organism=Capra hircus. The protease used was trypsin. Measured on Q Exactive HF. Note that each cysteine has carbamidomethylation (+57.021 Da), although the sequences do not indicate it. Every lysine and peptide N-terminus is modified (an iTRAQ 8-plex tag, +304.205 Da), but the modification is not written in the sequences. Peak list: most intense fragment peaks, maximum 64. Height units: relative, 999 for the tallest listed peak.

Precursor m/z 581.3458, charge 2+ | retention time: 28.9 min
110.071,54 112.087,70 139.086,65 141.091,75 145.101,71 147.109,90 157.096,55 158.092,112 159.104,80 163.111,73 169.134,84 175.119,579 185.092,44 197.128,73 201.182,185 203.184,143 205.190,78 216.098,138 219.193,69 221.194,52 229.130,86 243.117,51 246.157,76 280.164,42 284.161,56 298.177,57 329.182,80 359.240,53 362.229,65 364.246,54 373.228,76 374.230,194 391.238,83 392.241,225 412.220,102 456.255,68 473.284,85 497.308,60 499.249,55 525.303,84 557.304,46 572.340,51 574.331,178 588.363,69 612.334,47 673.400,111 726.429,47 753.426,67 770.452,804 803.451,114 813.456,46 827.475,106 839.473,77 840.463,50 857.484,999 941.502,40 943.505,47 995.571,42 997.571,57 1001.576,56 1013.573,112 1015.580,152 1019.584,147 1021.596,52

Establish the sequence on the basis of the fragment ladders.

Precursor at m/z 581.3458 and 2+, hence neutral mass 1160.677 Da.

y series read C-terminus first; origin at water plus a proton (19.018):
y1 175.119: +156.101 = R
y2 246.157: +71.038 = A
y3 359.240: +113.083 = L/I
y4 473.284: +114.044 = N
y5 574.331: +101.047 = T
y6 673.400: +99.069 = V
y7 770.452: +97.052 = P
Interval from the last y ion to the full peptide (MH+): 391.23 = S with the terminal +304.21

b ladder, read from the N-terminal end, beginning with a proton (1.007):
b1 392.241: +391.234 = S with the terminal +304.21
b3 588.363: +196.122 = a gap, perhaps P + V
b5 803.451: +215.088 = a gap, perhaps N + T, or Q + S
Gap between the last b ion and the whole peptide (MH+, less water): 340.22 = a gap that this step does not resolve

The peptide in the match is SPVTNIAR, at 1160.682 Da by calculation. The mass differences alone cannot distinguish L from I.

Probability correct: 0.99
Assigned peaks: {"immonium R-NH3": 112.087, "y1-NH3+": 158.092, "y1+": 175.119, "y2-NH3+": 229.130, "y2+": 246.157, "int PVT-H2O": 280.164, "int PVT": 298.177, "int TNI": 329.182, "y3+": 359.240, "a1+": 364.246, "b1+": 392.241, "int PVTN": 412.220, "y4-NH3+": 456.255, "y4+": 473.284, "int PVTNI": 525.303, "y5-NH3+": 557.304, "prec-H2O++": 572.340, "y5+": 574.331, "b3+": 588.363, "y6+": 673.400, "y7-NH3+": 753.426, "y7+": 770.452, "b5+": 803.451}